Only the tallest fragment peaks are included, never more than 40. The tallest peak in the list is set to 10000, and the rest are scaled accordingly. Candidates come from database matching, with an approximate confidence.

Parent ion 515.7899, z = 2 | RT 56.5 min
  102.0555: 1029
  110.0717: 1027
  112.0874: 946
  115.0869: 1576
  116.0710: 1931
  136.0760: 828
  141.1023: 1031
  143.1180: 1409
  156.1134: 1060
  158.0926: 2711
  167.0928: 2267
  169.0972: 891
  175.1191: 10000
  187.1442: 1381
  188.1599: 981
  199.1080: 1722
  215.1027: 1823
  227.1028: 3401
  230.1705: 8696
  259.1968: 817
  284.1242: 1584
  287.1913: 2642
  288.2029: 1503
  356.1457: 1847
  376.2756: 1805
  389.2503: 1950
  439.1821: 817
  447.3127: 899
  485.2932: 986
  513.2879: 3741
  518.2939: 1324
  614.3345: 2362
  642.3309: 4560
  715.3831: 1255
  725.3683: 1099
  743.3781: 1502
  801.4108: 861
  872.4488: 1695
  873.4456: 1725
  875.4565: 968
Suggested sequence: [+229.1629]-GPEETLR (firm)
Modified residues: a TMT 6/10/11-plex tag on the N-terminus
Elemental formula: C41[13C]4H76N11[15N]O15
Share of listed intensity explained: 67%
Source protein: Bifunctional phosphoribosylaminoimidazole carboxylase/phosphoribosylaminoimidazole succinocarboxamide synthetase (Paics, Q9I7S8)
Location: 308-314
Organism: Drosophila melanogaster
Neutral mass: 1029.565 Da
Order taken from the database: P2-E3
Ion assignments:
y1	175.1191
y2	288.2029
y3	389.2503
y4	518.2939
b1	287.1913
b3	513.2879
b4	642.3309
b5	743.3781
y1-NH3	158.0926
b5-H2O	725.3683
a1	259.1968
a3	485.2932
a4	614.3345
a5	715.3831
internal PE-CO	199.1080
internal PE	227.1028
internal PEE	356.1457
imm E	102.0555
imm R-NH3	112.0874
cleaved tag	230.1705

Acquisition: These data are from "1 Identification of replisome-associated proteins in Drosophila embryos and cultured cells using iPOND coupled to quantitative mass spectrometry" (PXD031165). Sample organism: Drosophila melanogaster. The sample: material: whole embryos; time: 3-5 h after egg laying (post-MZT); extract: iPOND streptavidin pull-down of EdU-labelled nascent chromatin; multiplexed conditions: EdU pulse and thymidine chase replicates. Protease used: trypsin. Precursors were fragmented using HCD.